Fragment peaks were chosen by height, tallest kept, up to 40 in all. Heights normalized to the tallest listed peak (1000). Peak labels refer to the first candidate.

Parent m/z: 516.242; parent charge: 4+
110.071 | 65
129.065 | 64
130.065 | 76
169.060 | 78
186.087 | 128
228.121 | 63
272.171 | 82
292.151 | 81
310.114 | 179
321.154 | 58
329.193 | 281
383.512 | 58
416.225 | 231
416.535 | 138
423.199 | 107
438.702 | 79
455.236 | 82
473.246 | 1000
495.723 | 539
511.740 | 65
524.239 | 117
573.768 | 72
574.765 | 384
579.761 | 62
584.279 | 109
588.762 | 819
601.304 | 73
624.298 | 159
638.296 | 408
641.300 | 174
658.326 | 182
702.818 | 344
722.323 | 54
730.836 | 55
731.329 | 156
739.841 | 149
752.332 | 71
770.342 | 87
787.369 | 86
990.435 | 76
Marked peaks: 110.071 imm. H, 186.087 internal-GQ, 228.121 y5-H2O++, 272.171 y2, 292.151 y6-H2O++, 310.114 b3, 321.154 y7-NH3++, 329.193 y3, 416.225 y4, 423.199 b4, 438.702 b9++, 455.236 y5-H2O, 473.246 y5, 495.723 b10++, 511.740 p-H2O++++, 579.761 b11-H2O++, 584.279 y6-NH3, 588.762 b11++, 601.304 y6, 638.296 b12++, 641.300 y7-NH3, 658.326 y7, 702.818 b13++, 722.323 b14-H2O++, 731.329 b14++, 770.342 y8-NH3, 787.369 y8, 990.435 b10
Proposed peptide: DGHLTASGHNWVEGQGSGPR, 99%
Modifications: none; Formula: C86H128N30O30; Calculated mass: 2060.9413 Da; Bond coverage: 12 of 19; Measured neutral mass: 2060.939 Da

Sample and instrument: The study covers Yarrowia lipolytica and Rhodotorula toruloides. Recorded for this sample: strain: IFO0880; material: cells; method: label-free data-dependent acquisition, Orbitrap Fusion Lumos. The protein sample was treated with trypsin for digestion. Method used for fragmentation: HCD.